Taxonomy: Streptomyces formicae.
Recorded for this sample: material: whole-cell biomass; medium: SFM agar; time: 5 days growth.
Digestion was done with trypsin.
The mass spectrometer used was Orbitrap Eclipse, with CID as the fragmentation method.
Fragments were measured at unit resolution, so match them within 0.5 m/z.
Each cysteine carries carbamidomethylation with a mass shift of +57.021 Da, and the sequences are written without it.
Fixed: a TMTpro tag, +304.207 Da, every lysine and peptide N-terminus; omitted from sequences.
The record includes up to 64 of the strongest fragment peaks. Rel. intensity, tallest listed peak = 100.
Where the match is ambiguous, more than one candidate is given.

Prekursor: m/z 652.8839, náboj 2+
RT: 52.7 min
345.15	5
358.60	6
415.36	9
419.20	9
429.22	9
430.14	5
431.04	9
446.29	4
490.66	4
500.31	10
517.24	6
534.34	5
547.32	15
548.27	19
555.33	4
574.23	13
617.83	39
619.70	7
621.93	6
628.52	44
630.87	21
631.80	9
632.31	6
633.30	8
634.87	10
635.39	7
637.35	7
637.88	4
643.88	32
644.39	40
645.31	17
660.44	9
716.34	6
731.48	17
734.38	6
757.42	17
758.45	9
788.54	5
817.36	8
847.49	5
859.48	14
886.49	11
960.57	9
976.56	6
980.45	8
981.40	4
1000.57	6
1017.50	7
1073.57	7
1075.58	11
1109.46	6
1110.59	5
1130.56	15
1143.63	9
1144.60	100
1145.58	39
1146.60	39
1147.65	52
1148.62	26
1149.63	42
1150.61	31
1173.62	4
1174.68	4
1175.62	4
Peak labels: 345.15: y3, 419.20: b1, 429.22: y4-NH3, 446.29: y4, 500.31: y5-NH3, 517.24: y5, 547.32: b2, 574.23: y6, 632.31: a3, 643.88: precursor-H2O 2+, 645.31: y7, 660.44: b3, 731.48: b4, 758.45: y8, 788.54: b5, 859.48: b6, 886.49: y9, 960.57: b7, 1000.57: b8-NH3, 1017.50: b8, 1130.56: b9
Suggested sequence: NQLAGATGLR - very high, 99%
Modifications: only the fixed ones
Bond coverage: 9 of 9
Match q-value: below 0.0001
Protein: Malonyl CoA-acyl carrier protein transacylase (KY5_7338, A0A291QLG2)
Location: 3451-3460
Species: Streptomyces formicae
Neutral mass: 1303.753 Da